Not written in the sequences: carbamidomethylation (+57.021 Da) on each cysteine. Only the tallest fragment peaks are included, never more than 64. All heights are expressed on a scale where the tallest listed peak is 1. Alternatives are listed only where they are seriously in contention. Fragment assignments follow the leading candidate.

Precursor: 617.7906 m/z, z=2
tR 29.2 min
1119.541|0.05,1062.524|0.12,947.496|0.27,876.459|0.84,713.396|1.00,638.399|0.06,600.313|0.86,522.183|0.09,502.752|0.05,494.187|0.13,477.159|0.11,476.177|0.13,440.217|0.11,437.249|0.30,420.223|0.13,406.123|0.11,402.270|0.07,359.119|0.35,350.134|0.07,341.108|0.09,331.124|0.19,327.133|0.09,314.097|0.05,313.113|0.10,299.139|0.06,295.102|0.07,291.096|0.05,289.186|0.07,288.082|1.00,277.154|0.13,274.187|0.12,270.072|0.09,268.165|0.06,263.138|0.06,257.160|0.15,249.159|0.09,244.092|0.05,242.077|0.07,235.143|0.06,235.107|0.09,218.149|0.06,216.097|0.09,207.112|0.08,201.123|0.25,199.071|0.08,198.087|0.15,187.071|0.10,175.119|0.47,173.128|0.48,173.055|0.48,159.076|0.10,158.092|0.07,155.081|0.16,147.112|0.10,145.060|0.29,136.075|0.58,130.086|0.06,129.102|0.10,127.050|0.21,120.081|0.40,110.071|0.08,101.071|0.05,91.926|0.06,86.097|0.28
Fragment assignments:
y1: 175.12
y2: 274.19
y3: 437.25
y4: 600.31
y5: 713.40
y6: 876.46
y7: 947.50
y8: 1062.52
y9: 1119.54
b2: 173.06
b3: 288.08
b4: 359.12
b5: 522.18
y1-NH3: 158.09
y2-NH3: 257.16
y3-NH3: 420.22
b3-H2O: 270.07
b4-H2O: 341.11
a2: 145.06
a4: 331.12
a5: 494.19
int(DA-CO): 159.08
int(DA): 187.07
int(AY-CO): 207.11
int(AY): 235.11
int(YV-CO): 235.14
int(GDA): 244.09
int(YL-CO): 249.16
int(YV): 263.14
int(YL): 277.15
int(YY-CO): 299.14
int(YY): 327.13
int(DAY): 350.13
int(YLY): 440.22
immonium L/I: 86.10
immonium Y: 136.08
Best match: N[Deamidated]GDAYLYYVR (confidence 99%)
PTMs: deamidation on N1
Intensity explained: 73%
Backbone bonds with an ion: 9 of 9
Organism: Acetivibrio thermocellus
Measured neutral mass: 1233.567 Da
Stretches of unproven order: none

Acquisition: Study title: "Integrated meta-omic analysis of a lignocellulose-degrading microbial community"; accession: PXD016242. Sample details: organism: SEM1b microbial consortium (Ruminiclostridium thermocellum, Coprothermobacter proteolyticus, Methanothermobacter thermautotrophicus and others); material: cells from culture; medium: spruce cellulose medium; time: 18 h. Proteolytic enzyme: trypsin. Measured on Q Exactive (HCD).